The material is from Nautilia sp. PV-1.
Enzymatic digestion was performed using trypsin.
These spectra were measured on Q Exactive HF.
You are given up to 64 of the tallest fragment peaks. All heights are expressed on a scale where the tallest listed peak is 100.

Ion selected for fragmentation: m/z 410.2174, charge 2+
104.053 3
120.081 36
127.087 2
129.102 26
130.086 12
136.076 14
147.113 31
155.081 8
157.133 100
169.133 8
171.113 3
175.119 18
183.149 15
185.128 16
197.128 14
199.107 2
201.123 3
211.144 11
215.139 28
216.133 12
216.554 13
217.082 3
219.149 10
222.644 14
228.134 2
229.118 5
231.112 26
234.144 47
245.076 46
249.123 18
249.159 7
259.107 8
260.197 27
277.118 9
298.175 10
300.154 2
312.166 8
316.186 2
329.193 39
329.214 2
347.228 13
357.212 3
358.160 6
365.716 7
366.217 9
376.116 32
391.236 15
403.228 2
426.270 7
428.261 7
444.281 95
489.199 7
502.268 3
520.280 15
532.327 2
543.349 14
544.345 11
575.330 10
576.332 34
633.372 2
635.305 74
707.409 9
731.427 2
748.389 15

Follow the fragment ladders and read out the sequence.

Precursor at m/z 410.2174 and 2+, hence neutral mass 818.420 Da.

y ions in order from the C-terminus, measured from water plus a proton (19.018):
y1 147.113: +128.095 = K
y2 260.197: +113.084 = L/I
y3 391.236: +131.039 = M
y4 520.280: +129.044 = E
y5 635.305: +115.025 = D
y6 748.389: +113.084 = L/I
From the final y ion to the full peptide (MH+): 71.04 = A

b series, read from the N-terminus, starting from a proton (1.007):
b2 185.128: +184.121 = a mass that would fit A + L/I
b3 300.154: +115.026 = D

The matching sequence is ALDEMLK, which has a calculated mass of 818.421 Da. The ladders do not distinguish L from I.

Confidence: confident
What each peak is:
- 104.053: Imm-M
- 129.102: y1-H2O
- 130.086: y1-NH3
- 147.113: y1
- 157.133: a2
- 185.128: b2
- 260.197: y2
- 300.154: b3
- 358.160: LDE internal
- 376.116: DEM internal
- 391.236: y3
- 489.199: LDEM internal
- 502.268: y4-H2O
- 520.280: y4
- 635.305: y5
- 748.389: y6